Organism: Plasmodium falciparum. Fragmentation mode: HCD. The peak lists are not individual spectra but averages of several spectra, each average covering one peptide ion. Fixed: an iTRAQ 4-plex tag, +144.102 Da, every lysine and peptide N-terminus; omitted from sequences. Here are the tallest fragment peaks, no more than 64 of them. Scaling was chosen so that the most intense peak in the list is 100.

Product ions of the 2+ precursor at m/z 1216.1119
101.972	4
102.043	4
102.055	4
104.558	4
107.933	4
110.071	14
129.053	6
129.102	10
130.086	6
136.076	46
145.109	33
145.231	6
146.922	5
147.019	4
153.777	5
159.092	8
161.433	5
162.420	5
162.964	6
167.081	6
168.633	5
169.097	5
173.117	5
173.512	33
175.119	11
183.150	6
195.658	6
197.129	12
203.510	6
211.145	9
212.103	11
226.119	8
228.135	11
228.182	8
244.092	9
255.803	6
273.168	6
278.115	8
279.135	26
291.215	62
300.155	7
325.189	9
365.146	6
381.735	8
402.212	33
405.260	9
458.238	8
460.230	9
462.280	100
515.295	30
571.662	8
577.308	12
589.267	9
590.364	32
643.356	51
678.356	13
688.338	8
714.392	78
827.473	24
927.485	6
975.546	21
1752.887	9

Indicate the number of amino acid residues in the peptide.
It has 18 residues.

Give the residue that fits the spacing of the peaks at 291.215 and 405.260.
The difference is 114.045, which corresponds to asparagine (N), residue mass 114.043.

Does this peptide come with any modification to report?
Nope.

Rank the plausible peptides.
QELQAIYNELMNYTNGNK
Estimated probability: 99%

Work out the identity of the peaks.
y1 +K (291.215), y2 +N (405.260), y3 +G (462.280), b1 +Q (273.168), b2 +E (402.212), b3 +L (515.295), b4 +Q (643.356), b5 +A (714.392), b6 +I (827.473), internal-NE (244.092), internal-YN (278.115), Imm-E (102.055), Imm-Y (136.076), cleaved tag (145.109)

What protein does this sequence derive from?
Merozoite surface protein 9 (MSP9, Q8I5D2), residues 610 to 627.

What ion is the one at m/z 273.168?
That's b1 at m/z 273.168, in other words the first residue (Q), charge 1+.